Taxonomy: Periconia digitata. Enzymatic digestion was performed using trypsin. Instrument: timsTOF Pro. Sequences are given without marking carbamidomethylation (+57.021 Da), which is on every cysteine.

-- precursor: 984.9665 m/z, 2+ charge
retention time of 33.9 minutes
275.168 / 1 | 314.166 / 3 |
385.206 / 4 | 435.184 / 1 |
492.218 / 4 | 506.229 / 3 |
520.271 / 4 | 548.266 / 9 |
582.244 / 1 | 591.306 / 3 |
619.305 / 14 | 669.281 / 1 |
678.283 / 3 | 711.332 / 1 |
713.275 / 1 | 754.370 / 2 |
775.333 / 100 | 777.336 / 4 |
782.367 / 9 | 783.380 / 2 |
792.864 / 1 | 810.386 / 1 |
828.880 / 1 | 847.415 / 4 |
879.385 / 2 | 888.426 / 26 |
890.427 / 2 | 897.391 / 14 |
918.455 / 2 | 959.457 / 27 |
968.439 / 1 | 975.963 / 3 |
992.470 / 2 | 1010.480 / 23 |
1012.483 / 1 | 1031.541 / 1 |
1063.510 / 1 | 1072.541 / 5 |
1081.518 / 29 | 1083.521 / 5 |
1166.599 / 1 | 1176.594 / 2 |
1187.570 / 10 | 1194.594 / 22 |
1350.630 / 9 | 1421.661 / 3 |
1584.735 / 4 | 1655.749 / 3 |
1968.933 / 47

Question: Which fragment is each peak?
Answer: y3 +AGK = 275.17 | y5 +GC = 492.22 | y7 +GE = 678.28 | y8 +P = 775.33 | y9 +L = 888.43 | y10 +A = 959.46 | y11 +I = 1072.54 | y12 +D = 1187.57 | y13 +Y = 1350.63 | y14 +A = 1421.66 | y14(2+) = 711.33 | y15 +Y = 1584.74 | y15(2+) = 792.86 | y16 +A = 1655.75 | b3 +ALE = 314.17 | b4 +A = 385.21 | b5 +Y = 548.27 | b6 +A = 619.31 | b7 +Y = 782.37 | b8 +D = 897.39 | b9 +I = 1010.48 | b10 +A = 1081.52 | b11 +L = 1194.59 | b8-H2O = 879.39 | b9-H2O = 992.47 | b10-H2O = 1063.51 | b11-H2O = 1176.59 | a5 = 520.27 | a6 = 591.31 | a7 = 754.37 | a11 = 1166.60 | precursor-H2O(2+) = 975.96 | precursor = 1968.93 | internal EAYA = 435.18

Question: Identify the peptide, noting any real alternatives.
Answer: ALEAYAYDIALPGEGCAGK (high)

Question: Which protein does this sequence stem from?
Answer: Putative peptidase domain-containing protein (PDIGIT_LOCUS2863, A0A9W4U5V0), residues 234 to 252.

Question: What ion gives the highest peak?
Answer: m/z 775.333 is due to y8, that is, the last 8 residues (PGEGCAGK), charge 1+.

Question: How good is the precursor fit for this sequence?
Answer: -5.8 ppm, based on a calculated m/z of 984.9722.

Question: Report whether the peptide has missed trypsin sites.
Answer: No, none.